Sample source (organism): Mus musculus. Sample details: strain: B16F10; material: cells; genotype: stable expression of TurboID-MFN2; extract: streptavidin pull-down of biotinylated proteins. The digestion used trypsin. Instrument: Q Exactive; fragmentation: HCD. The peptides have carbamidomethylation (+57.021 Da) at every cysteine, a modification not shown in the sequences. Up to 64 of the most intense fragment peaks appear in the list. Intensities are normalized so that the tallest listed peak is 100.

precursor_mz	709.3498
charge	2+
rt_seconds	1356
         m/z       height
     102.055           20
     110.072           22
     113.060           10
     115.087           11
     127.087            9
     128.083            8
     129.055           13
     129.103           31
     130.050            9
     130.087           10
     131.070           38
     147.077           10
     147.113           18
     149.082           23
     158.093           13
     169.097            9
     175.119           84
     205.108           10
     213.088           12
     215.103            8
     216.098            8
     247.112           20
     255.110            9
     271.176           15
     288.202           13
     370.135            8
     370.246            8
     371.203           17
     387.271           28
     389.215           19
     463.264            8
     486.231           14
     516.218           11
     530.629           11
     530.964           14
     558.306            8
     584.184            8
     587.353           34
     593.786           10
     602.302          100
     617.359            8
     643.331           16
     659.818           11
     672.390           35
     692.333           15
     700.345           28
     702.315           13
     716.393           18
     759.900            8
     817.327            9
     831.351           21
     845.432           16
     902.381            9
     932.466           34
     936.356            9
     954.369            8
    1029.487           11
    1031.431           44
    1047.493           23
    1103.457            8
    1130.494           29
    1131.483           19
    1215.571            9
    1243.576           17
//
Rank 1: VDRDSEEAEVIR
Conf.: confident
Also possible: n/a
Modified residues: none; Monoisotopic mass: 1416.6845 Da; Precursor error: +0.4 ppm; Bonds covered: 11 of 11; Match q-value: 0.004; Species: Mus musculus; Cleavage: one end was not made by the enzyme; Stretches of unproven order: none
Peak assignments:
* 602.302 = y10++
* 175.119 = y1
* 1031.431 = b9
* 932.466 = y8
* 587.353 = y5
* 1130.494 = b10
* 700.345 = p-H2O++
* 387.271 = y3
* 1047.493 = y9
* 831.351 = b7
* 102.055 = immonium E
* 716.393 = y6
* 371.203 = b3
* 1243.576 = b11
* 845.432 = y7
* 271.176 = y2-NH3
* 486.231 = b4
* 158.093 = y1-NH3
* 702.315 = b6
* 288.202 = y2
* 1029.487 = y9-H2O
* 659.818 = y11++
* 516.218 = b9++
* 593.786 = y10-NH3++
* 902.381 = b8
* 215.103 = b2
* 370.246 = y3-NH3